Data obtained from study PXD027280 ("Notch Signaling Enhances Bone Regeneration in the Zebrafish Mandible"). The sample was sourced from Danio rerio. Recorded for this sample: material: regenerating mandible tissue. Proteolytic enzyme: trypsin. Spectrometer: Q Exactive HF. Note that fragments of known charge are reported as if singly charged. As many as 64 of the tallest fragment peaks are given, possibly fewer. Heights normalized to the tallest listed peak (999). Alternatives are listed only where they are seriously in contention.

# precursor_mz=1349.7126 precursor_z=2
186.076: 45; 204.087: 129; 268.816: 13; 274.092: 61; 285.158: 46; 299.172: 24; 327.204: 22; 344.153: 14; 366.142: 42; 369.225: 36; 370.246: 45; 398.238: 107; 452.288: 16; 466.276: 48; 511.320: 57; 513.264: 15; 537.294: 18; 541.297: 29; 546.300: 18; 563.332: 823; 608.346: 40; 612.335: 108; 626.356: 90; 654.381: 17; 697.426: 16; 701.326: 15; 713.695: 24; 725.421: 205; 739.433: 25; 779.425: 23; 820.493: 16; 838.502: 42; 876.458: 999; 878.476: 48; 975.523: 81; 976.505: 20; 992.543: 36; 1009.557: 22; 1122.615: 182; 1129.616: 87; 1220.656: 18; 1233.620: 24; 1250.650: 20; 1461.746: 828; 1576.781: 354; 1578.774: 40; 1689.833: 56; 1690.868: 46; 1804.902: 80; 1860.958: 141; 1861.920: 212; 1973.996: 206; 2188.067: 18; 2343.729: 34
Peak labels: {"y8": 876.458, "y13": 1461.746, "y5": 563.332, "y14": 1576.781, "y18": 1973.996, "b8": 725.421, "y10": 1122.615, "y17": 1860.958, "b5": 398.238, "b7": 626.356, "y9": 975.523, "b6": 511.320, "y15": 1689.833, "y4": 466.276, "internal-IGN": 285.158, "a5": 370.246, "b9": 838.502, "b7-H2O": 608.346, "y3": 369.225, "b11-NH3": 992.543, "y11-NH3": 1233.620, "b4": 299.172, "internal-IGGV": 327.204, "b11": 1009.557, "y11": 1250.650, "y20": 2188.067, "b13-NH3": 1220.656, "y5-NH3": 546.300, "b9-H2O": 820.493, "a8": 697.426}
Best match: AIGGVIDVIGNIDPNQFVPSEPPPPR
Confidence: 99%
Next best: -
Modified residues: none; Chemical formula: C122H192N32O37; Theoretical neutral mass: 2697.4126 Da; Neutral mass: 2697.411 Da